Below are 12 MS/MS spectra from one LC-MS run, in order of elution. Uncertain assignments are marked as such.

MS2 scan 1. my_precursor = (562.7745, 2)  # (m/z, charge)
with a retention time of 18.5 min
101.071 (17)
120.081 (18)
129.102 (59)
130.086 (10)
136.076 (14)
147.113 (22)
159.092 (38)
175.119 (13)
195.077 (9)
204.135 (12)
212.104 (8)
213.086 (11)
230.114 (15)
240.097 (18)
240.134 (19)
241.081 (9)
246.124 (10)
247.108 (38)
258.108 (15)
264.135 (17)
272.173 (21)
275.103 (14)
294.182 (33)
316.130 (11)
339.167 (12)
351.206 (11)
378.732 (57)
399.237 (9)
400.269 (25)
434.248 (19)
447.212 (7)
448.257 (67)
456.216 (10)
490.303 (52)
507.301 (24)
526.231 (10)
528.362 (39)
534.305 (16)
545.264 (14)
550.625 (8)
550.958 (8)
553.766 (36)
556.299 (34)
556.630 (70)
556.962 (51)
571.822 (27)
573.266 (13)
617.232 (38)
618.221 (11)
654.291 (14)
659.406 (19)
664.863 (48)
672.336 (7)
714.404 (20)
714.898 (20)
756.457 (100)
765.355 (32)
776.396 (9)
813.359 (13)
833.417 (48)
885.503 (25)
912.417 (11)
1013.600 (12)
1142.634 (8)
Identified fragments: {"147.113": "y1 +K", "294.182": "y2 +F", "490.303": "y4 +PV", "776.396": "y7 +GND", "833.417": "y8 +G", "129.102": "y1-H2O", "130.086": "y1-NH3", "275.103": "b2-NH3", "617.232": "b6-H2O", "618.221": "b6-NH3", "813.359": "b8-H2O", "101.071": "a1", "264.135": "a2", "553.766": "prec-H2O++", "120.081": "immonium F", "136.076": "immonium Y"}
Interpretation: QYGGNDPVFK
Chance of being right: 99%
Intensity explained: 27% | Bond coverage: 5 of 9

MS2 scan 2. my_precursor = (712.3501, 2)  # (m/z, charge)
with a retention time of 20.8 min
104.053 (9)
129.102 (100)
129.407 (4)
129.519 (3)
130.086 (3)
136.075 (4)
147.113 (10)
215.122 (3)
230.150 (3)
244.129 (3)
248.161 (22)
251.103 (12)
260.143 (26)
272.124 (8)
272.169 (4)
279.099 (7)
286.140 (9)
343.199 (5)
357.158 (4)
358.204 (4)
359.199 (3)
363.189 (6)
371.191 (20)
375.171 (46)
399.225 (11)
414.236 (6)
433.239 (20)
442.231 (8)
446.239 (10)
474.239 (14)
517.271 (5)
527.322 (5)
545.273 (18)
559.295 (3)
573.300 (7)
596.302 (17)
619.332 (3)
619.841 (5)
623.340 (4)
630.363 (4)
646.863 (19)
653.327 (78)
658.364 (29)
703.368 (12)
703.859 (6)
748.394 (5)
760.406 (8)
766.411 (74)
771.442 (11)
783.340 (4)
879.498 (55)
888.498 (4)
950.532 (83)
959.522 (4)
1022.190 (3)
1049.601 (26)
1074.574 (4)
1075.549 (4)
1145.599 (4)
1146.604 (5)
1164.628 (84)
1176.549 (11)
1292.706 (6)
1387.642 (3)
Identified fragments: {"147.113": "y1 +K", "248.161": "y2 +T", "363.189": "y3 +D", "623.340": "y5 +FL", "760.406": "y6 +H", "888.498": "y7 +K", "959.522": "y8 +A", "1074.574": "y9 +D", "1145.599": "y10 +A", "573.300": "y10++", "279.099": "b2 +DY", "1176.549": "b10", "129.102": "y1-H2O", "130.086": "y1-NH3", "230.150": "y2-H2O", "783.340": "b7-H2O", "251.103": "a2", "136.075": "immonium Y", "1146.604": "y10 M+1"}
Interpretation: DYADAKHFLDTK
Chance of being right: 90%
Intensity explained: 22% | Bond coverage: 9 of 11
Probably co-isolated: MKDVAIIGYGQTK (2+), giving b2 260.143, b3 375.171, y4 433.239, b4 474.239, y5 596.302, y6 653.327, b6 658.364, y7 766.411, b7 771.442, y8 879.498, y9 950.532, y10 1049.601, y11 1164.628

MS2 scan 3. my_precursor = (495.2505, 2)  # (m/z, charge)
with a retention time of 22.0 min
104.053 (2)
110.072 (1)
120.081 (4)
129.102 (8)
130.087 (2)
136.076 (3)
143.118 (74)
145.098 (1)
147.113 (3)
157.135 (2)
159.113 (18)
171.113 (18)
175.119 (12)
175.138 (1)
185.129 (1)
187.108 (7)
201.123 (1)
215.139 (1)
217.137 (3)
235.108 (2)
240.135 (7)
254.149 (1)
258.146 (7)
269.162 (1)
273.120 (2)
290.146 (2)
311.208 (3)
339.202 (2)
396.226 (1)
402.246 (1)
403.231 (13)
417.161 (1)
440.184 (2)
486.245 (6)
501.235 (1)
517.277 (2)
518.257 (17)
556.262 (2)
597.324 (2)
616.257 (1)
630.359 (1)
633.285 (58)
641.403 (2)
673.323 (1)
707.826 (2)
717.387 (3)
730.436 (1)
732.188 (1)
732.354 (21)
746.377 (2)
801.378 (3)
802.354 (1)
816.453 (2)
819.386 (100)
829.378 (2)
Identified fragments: {"175.119": "y1 +R", "290.146": "y2 +D", "403.231": "y3 +L", "518.257": "y4 +D", "633.285": "y5 +D", "732.354": "y6 +V", "819.386": "y7 +S", "171.113": "b2 +GI", "258.146": "b3 +S", "273.120": "y2-NH3", "501.235": "y4-NH3", "616.257": "y5-NH3", "801.378": "y7-H2O", "802.354": "y7-NH3", "240.135": "b3-H2O", "339.202": "b4-H2O", "143.118": "a2", "486.245": "prec-H2O++", "159.113": "internal SV-CO", "187.108": "internal SV", "201.123": "internal IS", "417.161": "internal SVDD"}
Interpretation: GISVDDLDR
Chance of being right: 99%
Intensity explained: 85% | Bond coverage: 7 of 8

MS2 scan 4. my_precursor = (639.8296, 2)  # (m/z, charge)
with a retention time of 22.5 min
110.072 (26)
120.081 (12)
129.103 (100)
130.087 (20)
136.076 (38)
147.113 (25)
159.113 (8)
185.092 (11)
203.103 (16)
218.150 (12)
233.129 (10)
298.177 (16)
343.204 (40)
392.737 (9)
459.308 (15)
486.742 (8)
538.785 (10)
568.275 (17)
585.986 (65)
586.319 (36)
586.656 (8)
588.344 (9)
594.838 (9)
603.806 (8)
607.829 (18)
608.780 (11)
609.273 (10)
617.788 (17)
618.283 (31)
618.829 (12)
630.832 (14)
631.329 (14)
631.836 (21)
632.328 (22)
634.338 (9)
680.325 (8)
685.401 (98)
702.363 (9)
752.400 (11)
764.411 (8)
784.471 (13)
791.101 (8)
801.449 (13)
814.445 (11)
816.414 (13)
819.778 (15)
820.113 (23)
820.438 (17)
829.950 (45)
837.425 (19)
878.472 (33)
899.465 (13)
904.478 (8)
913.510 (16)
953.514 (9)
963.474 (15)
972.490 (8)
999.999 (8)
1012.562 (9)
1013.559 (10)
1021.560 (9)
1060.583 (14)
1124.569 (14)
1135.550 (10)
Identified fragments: {"147.113": "y1 +K", "702.363": "y6", "816.414": "y7 +N", "963.474": "y8 +F", "538.785": "y9++ +L", "203.103": "b2 +TT", "129.103": "y1-H2O", "130.087": "y1-NH3", "1012.562": "y9-CH4SO", "185.092": "b2-H2O", "298.177": "b3-H2O", "607.829": "prec-CH4SO++", "630.832": "prec-H2O++", "110.072": "immonium H", "120.081": "immonium F", "631.329": "prec-H2O++ M+1", "631.836": "prec-H2O++ M+2", "1013.559": "y9-CH4SO M+1"}
Interpretation: TTLFNHLTGM(+15.99)K
Chance of being right: 99%
Intensity explained: 30% | Bond coverage: 5 of 10

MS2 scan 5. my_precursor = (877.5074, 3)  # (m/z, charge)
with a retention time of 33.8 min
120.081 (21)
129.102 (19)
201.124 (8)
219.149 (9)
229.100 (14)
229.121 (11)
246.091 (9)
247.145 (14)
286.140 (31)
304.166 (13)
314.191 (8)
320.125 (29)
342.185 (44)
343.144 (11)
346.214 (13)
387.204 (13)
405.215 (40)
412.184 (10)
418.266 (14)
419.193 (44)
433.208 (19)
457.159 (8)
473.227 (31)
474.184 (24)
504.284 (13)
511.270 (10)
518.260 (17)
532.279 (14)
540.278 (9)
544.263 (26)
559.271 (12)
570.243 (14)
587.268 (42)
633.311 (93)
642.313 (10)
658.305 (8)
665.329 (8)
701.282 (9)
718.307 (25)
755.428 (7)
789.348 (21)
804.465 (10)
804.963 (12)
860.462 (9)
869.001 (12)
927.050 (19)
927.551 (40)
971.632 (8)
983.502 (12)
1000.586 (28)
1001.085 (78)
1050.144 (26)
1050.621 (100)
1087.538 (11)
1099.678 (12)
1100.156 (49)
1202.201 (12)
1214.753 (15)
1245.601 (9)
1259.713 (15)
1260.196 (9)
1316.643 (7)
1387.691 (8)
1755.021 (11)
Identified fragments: {"418.266": "y4", "971.632": "y9", "1214.753": "y12 +GSV", "927.050": "y18++", "1000.586": "y19++ +F", "229.121": "b2 +ID", "286.140": "b3 +G", "433.208": "b4 +F", "532.279": "b5 +V", "129.102": "y1-H2O", "869.001": "y17-NH3++", "201.124": "a2", "405.215": "a4", "504.284": "a5", "120.081": "immonium F", "927.551": "y18++ M+1"}
Interpretation: IDGFVVFVPNAEKGSVINVKVTAVK
Chance of being right: 90%
Intensity explained: 24% | Bond coverage: 9 of 24

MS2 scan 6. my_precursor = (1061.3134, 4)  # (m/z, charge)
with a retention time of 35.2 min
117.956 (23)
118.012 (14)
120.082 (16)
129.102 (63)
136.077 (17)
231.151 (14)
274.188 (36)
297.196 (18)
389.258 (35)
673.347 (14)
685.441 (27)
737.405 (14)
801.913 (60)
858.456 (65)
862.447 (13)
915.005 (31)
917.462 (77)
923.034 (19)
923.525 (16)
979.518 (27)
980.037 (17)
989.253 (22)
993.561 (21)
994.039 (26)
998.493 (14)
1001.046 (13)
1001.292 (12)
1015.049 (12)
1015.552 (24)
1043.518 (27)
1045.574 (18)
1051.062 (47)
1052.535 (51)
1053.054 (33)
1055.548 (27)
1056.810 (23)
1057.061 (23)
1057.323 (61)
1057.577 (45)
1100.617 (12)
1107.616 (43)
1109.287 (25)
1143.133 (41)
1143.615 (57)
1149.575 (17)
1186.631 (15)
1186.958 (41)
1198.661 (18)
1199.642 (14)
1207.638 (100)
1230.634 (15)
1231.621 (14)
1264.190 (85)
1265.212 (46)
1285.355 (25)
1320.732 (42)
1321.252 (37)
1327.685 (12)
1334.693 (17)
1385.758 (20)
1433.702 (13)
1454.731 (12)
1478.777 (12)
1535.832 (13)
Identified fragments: {"917.462": "y9", "1045.574": "y10 +K", "993.561": "y18++", "1051.062": "y19++ +D", "1107.616": "y20++ +L", "1143.133": "y21++ +A", "1207.638": "y22++ +E", "1264.190": "y23++ +L", "1320.732": "y24++ +L", "1186.631": "y32+++", "1285.355": "y35+++ +PAK", "389.258": "b3 +KLF", "685.441": "b6 +PAK", "737.405": "b13++", "801.913": "b14++ +E", "858.456": "b15++ +L", "915.005": "b16++ +L", "979.518": "b17++ +E", "1015.049": "b18++ +A", "1109.287": "b29+++", "129.102": "y1-H2O", "1198.661": "y22-H2O++", "1056.810": "prec-H2O++++", "1057.061": "prec-NH3++++", "297.196": "internal PAK", "120.082": "immonium F", "136.077": "immonium Y", "1015.552": "b18++ M+1", "1186.958": "y32+++ M+1"}
Interpretation: KLFPAKPVEYDANELLEALDLNKETLNKKPTELSGGEK
Chance of being right: 90%
Intensity explained: 57% | Bond coverage: 12 of 37

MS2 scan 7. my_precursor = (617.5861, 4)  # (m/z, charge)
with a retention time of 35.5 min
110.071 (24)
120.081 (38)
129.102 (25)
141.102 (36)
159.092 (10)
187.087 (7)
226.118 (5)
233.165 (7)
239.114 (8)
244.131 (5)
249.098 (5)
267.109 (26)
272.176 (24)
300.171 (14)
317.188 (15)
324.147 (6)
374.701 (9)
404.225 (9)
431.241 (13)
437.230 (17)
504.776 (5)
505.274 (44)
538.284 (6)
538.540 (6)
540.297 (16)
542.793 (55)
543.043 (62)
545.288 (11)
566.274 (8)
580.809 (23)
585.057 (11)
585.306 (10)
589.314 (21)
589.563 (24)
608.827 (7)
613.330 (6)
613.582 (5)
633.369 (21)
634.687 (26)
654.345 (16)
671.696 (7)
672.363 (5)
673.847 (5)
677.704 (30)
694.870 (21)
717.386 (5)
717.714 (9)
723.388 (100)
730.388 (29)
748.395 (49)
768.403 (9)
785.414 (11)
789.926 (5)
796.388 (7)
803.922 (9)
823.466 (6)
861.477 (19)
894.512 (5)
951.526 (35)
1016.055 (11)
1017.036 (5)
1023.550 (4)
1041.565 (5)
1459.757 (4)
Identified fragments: {"861.477": "y7", "431.241": "y7++", "504.776": "y8++ +F", "239.114": "b3++ +(+42.01)-MRF", "796.388": "b5 +YR", "608.827": "b9++", "1459.757": "b12 +GSV", "730.388": "b12++", "803.922": "b13++ +F", "545.288": "y9-H2O++", "589.314": "y10-NH3++", "672.363": "b11-NH3++", "613.330": "prec-NH3++++", "120.081": "immonium F", "613.582": "prec-NH3++++ M+1"}
Interpretation: (+42.01)-MRFYRPPIIGSVFRTDRSAR
Chance of being right: 90%
Intensity explained: 17% | Bond coverage: 5 of 19

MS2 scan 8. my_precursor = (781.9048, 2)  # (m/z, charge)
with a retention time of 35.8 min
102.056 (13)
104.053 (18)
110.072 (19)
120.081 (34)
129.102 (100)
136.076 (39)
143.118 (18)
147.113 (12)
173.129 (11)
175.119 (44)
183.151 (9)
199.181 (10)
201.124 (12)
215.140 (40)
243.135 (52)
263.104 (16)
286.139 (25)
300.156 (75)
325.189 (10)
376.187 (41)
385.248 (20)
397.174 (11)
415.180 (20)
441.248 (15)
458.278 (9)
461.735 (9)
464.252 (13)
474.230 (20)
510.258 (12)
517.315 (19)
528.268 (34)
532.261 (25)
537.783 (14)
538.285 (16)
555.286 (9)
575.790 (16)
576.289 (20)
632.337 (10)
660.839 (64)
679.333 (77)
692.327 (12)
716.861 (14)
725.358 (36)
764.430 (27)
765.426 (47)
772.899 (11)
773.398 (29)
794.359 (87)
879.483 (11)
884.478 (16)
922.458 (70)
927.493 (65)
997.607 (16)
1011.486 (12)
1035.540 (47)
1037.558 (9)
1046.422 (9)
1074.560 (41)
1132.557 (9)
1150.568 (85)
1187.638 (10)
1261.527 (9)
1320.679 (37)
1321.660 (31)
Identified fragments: {"175.119": "y1 +R", "532.261": "y4 +GWN", "679.333": "y5 +F", "794.359": "y6 +D", "922.458": "y7 +K", "461.735": "y7++", "1035.540": "y8 +L", "1150.568": "y9 +D", "575.790": "y9++", "632.337": "y10++ +I", "1320.679": "y11 +G", "660.839": "y11++", "725.358": "y12++ +E", "243.135": "b2 +LE", "300.156": "b3 +G", "528.268": "b5 +ID", "884.478": "b8 +LKD", "1132.557": "y9-H2O", "716.861": "y12-NH3++", "510.258": "b5-H2O", "215.140": "a2", "772.899": "prec-H2O++", "773.398": "prec-NH3++", "286.139": "internal GID", "102.056": "immonium E", "120.081": "immonium F", "576.289": "y9++ M+1"}
Interpretation: LEGIDLKDFGWNR
Chance of being right: 99%
Intensity explained: 56% | Bond coverage: 10 of 12
Probably co-isolated: FDLIFPLKDSPDR (2+), giving b2 263.104, b3 376.187, y4 474.230, y8 927.493, y9 1074.560, y10 1187.638

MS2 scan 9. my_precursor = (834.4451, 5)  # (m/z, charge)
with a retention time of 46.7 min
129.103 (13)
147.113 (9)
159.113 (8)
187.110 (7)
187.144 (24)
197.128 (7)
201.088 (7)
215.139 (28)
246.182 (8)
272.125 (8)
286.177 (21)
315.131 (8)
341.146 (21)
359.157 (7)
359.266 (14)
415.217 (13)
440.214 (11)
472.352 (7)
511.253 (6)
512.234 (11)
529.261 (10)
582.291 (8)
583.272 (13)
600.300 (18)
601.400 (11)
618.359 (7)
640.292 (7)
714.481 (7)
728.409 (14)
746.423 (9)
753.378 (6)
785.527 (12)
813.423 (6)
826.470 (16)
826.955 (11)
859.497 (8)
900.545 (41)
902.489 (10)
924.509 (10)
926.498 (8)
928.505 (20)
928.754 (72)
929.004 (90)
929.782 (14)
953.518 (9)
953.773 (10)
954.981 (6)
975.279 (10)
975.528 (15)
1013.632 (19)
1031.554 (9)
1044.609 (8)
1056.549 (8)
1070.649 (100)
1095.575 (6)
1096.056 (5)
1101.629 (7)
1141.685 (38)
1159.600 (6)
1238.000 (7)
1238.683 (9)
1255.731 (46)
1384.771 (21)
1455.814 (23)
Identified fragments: {"147.113": "y1 +K", "618.359": "y6", "746.423": "y7 +Q", "859.497": "y8 +I", "1101.629": "y10 +EL", "1095.575": "y20++", "1159.600": "y21++ +Q", "272.125": "b3 +GDV", "359.157": "b4 +S", "129.103": "y1-H2O", "728.409": "y7-H2O", "341.146": "b4-H2O", "440.214": "b5-H2O"}
Interpretation: GDVSVPVEMDKILPEKIQEMSLEEISGIELIQGNKTAK
Chance of being right: 30%
Alternatives: GDVSVPVEMDKIIPEKIQEMSLEEISGIELIQGNKTAK (30%)

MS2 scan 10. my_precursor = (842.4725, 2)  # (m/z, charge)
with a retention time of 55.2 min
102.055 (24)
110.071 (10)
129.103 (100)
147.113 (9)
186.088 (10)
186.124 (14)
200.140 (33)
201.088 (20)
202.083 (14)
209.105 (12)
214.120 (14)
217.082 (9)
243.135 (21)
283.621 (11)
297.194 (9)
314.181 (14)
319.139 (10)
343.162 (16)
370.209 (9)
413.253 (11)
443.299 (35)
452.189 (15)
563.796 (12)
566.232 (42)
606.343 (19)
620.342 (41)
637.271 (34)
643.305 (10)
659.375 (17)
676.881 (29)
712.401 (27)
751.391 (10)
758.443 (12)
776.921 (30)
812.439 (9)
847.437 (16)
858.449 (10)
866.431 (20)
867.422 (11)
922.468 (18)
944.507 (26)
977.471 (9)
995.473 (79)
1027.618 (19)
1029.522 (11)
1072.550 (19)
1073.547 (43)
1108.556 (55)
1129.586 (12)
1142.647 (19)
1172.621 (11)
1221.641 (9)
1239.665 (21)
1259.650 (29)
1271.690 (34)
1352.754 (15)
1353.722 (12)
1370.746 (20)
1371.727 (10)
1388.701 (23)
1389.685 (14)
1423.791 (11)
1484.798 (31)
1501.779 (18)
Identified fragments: {"1027.618": "y9", "1142.647": "y10 +D", "1271.690": "y11 +E", "1370.746": "y12 +V", "1484.798": "y13 +N", "200.140": "b2 +AK", "314.181": "b3 +N", "413.253": "b4 +V", "563.796": "b10++", "1239.665": "b11 +L", "620.342": "b11++", "1352.754": "b12 +I", "676.881": "b12++", "1423.791": "b13 +A", "712.401": "b13++", "776.921": "b14++ +E", "243.135": "y2-H2O", "1353.722": "y12-NH3", "343.162": "internal NVE", "102.055": "immonium E"}
Interpretation: AKNVEDAIRELIAEI
Chance of being right: 99%
Intensity explained: 33% | Bond coverage: 10 of 14
Probably co-isolated: KLSFSSSEEIISNVENVLESVEGEVSEPAKK (4+), giving y1 147.113, y4 443.299, y6 659.375, y7 758.443, b8 866.431, y9 944.507, b9 995.473, y10 1073.547, b10 1108.556, y11 1172.621, b11 1221.641, y12 1259.650, y13 1388.701, y14 1501.779

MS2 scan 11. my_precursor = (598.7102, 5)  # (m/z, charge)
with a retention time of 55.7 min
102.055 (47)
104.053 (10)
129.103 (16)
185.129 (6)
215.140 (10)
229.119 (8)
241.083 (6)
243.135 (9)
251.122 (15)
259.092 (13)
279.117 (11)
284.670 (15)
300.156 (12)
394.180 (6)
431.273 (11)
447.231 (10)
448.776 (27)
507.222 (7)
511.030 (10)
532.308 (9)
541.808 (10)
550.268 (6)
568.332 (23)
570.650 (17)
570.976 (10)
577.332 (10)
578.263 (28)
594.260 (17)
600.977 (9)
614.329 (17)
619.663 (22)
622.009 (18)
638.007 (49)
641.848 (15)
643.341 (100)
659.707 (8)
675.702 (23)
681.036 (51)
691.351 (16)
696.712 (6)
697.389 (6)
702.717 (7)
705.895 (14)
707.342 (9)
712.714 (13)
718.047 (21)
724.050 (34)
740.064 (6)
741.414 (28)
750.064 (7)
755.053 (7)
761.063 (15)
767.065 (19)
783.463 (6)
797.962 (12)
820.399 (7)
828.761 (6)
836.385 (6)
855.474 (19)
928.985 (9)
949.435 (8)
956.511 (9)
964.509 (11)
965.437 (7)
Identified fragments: {"431.273": "y4", "568.332": "y5 +H", "284.670": "y5++", "783.463": "y7 +SK", "448.776": "y8++ +L", "541.808": "y10++ +AD", "577.332": "y11++ +A", "641.848": "y12++ +E", "705.895": "y13++ +K", "741.414": "y14++ +A", "797.962": "y15++ +I", "532.308": "y15+++", "855.474": "y16++ +D", "570.650": "y16+++", "928.985": "y17++ +M(+15.99)", "619.663": "y17+++", "964.509": "y18++ +A", "643.341": "y18+++", "681.036": "y19+++ +I", "724.050": "y20+++ +E", "767.065": "y21+++ +E", "279.117": "b2 +MF", "578.263": "b5 +VEA", "691.351": "b6 +L", "820.399": "b7 +E", "949.435": "b8 +E", "129.103": "y1-H2O", "697.389": "y13-NH3++", "251.122": "a2", "550.268": "a5", "185.129": "internal AL", "215.140": "internal LE-CO", "229.119": "internal VE", "241.083": "internal EE-H2O", "243.135": "internal LE", "259.092": "internal EE", "300.156": "internal VEA", "102.055": "immonium E", "104.053": "immonium M"}
Interpretation: MFVEALEEIAM(+15.99)DIAKEAADLSKHAGRK
Chance of being right: 90%
Alternatives: M(+15.99)FVEALEEIAMDIAKEAADLSKHAGRK (5%)
Intensity explained: 70% | Bond coverage: 18 of 26

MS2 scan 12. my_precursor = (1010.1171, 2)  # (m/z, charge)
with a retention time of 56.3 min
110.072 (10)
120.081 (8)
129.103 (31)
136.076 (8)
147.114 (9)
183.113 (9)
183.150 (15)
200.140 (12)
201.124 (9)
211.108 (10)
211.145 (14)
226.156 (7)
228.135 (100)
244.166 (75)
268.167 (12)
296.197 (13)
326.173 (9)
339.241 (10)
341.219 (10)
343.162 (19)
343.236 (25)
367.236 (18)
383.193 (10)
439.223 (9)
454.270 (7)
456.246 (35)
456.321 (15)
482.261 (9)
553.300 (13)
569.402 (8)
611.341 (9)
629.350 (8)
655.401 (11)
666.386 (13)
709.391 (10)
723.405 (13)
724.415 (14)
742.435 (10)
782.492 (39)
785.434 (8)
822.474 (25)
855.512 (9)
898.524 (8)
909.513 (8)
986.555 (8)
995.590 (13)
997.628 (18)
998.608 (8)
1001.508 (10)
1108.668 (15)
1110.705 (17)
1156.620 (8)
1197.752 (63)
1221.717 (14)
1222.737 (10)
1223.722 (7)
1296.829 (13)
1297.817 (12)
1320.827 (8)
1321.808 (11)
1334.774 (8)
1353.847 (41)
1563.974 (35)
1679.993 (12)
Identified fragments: {"147.114": "y1 +K", "244.166": "y2 +P", "343.236": "y3 +V", "456.321": "y4 +I", "569.402": "y5 +I", "997.628": "y9", "1110.705": "y10 +I", "1197.752": "y11 +S", "1296.829": "y12 +V", "1353.847": "y13 +G", "1563.974": "y15 +PL", "782.492": "y15++", "228.135": "b2 +LN", "341.219": "b3 +I", "456.246": "b4 +D", "553.300": "b5 +P", "666.386": "b6 +L", "723.405": "b7 +G", "822.474": "b8 +V", "909.513": "b9 +S", "129.103": "y1-H2O", "226.156": "y2-H2O", "211.108": "b2-NH3", "439.223": "b4-NH3", "200.140": "a2", "183.113": "internal SI-H2O", "183.150": "internal PL-CO", "201.124": "internal SI", "211.145": "internal PL", "268.167": "internal PLG", "326.173": "internal IDP", "343.162": "internal NID", "367.236": "internal PLGV", "383.193": "internal DPLG", "454.270": "internal PLGVS"}
Interpretation: LNIDPLGVSIDSLLIIVPK
Chance of being right: 99%
Intensity explained: 73% | Bond coverage: 14 of 18

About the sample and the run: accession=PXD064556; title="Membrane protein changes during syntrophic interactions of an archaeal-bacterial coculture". Species in the dataset: Nitratidesulfovibrio vulgaris str. Hildenborough and Methanococcus maripaludis S2. Conditions of this sample: treatment: monoculture; material: whole cells; medium: CCMA medium, anaerobic, 37 °C; time: stationary phase. The peptides come from proteins digested with trypsin. MS2 spectra: HCD, acquired on Orbitrap Exploris 480.